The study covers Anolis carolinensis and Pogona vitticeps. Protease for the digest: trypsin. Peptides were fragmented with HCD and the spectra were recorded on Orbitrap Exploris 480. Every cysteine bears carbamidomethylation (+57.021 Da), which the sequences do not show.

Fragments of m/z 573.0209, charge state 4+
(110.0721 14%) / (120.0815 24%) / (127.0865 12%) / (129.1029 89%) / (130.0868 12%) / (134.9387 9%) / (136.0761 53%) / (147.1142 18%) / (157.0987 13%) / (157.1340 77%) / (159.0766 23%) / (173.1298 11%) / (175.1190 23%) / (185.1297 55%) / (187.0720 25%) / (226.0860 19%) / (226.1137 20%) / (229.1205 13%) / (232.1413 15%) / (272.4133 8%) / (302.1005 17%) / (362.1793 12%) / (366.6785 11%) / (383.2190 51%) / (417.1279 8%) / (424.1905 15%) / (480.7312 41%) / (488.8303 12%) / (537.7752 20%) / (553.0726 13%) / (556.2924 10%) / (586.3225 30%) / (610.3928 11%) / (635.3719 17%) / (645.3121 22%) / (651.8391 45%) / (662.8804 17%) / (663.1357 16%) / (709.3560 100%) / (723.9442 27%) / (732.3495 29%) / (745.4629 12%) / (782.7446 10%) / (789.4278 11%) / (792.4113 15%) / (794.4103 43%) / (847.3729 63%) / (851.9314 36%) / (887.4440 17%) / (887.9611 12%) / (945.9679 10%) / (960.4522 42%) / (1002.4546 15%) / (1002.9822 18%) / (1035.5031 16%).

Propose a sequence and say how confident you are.
VGEDDADGIDMAYRVLADHAR
Chance of being right: 99%

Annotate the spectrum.
110.0721 → imm H
129.1029 → a2
136.0761 → imm Y
157.0987 → b2
175.1190 → y1
302.1005 → int GED
383.2190 → y3
417.1279 → int GEDD
586.3225 → y10^2
651.8391 → y11^2
709.3560 → y12^2
794.4103 → y14^2
851.9314 → y15^2
887.4440 → y16^2
1002.4546 → y18^2

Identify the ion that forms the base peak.
You are looking at y12^2 at m/z 709.3560, which corresponds to the last 12 residues (DMAYRVLADHAR), charge 2+.

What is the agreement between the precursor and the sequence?
The calculated value is m/z 573.0196, and the resulting error is +2.3 ppm.